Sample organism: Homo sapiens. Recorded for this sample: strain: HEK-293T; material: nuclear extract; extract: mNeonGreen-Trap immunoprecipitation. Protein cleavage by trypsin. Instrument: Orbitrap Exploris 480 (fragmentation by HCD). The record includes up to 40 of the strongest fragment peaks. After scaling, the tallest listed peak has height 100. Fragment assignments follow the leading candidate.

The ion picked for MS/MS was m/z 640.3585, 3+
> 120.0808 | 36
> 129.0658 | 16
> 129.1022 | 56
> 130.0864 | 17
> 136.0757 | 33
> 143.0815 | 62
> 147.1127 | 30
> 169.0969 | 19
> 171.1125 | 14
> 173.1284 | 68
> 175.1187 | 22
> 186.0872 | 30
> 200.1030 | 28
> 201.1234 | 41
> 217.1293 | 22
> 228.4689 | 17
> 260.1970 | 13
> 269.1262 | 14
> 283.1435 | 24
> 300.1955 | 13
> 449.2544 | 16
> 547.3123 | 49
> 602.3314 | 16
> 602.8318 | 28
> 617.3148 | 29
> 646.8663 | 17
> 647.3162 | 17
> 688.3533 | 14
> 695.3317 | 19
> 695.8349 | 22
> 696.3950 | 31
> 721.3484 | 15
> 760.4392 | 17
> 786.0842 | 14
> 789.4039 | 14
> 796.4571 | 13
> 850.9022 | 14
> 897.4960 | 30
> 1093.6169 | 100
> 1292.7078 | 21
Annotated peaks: 147.1127 [y1 +K]; 260.1970 [y2 +L]; 760.4392 [y6]; 897.4960 [y7 +H]; 449.2544 [y7(2+)]; 1093.6169 [y9 +PV]; 547.3123 [y9(2+)]; 1292.7078 [y11 +AQ]; 646.8663 [y11(2+)]; 696.3950 [y12(2+) +V]; 796.4571 [y14(2+) +TV]; 143.0815 [b2 +AA]; 200.1030 [b3 +G]; 129.1022 [y1-H2O]; 130.0864 [y1-NH3]; 602.8318 [y10-NH3(2+)]; 129.0658 [internal AG]; 171.1125 [internal VA]; 173.1284 [internal TV-CO]; 186.0872 [internal GQ]; 201.1234 [internal TV]; 721.3484 [internal PVHMQQ]
Potential peptides:
#1 AAGQTVVAQPVHMQQLLK (very high)
Elemental formula: C84H143N25O24S | Theoretical neutral mass: 1918.0459 Da | Error: +4.1 ppm | Bond coverage: 10 of 17 | From protein: E1A-binding protein p400 (EP400, Q96L91) | Residues: 2951-2968 | Protein's organism: Homo sapiens